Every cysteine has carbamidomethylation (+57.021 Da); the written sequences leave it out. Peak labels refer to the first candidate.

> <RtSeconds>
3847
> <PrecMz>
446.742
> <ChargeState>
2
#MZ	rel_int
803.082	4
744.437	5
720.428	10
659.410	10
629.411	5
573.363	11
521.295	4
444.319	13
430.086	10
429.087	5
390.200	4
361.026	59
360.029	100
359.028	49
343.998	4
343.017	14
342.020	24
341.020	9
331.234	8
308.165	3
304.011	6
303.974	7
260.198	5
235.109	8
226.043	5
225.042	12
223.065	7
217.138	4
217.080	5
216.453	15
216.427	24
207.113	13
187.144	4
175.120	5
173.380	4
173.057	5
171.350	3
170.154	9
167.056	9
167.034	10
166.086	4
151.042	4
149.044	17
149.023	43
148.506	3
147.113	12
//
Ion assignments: 147.113 [y1+] | 173.057 [b2+] | 260.198 [y2+] | 331.234 [y3+] | 444.319 [y4+] | 573.363 [y5+] | 720.428 [y6+]
Hits:
1. GDFELALK | very likely
Elemental formula: C41H65N9O13
Intensity explained: 11%
Bonds covered: 6 of 7
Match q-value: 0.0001

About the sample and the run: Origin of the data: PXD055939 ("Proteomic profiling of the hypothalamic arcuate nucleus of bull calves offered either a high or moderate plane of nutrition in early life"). Sample from Bos taurus. Conditions of this sample: material: hypothalamic arcuate nucleus. The protease used was trypsin. Setup: Q Exactive HF, HCD.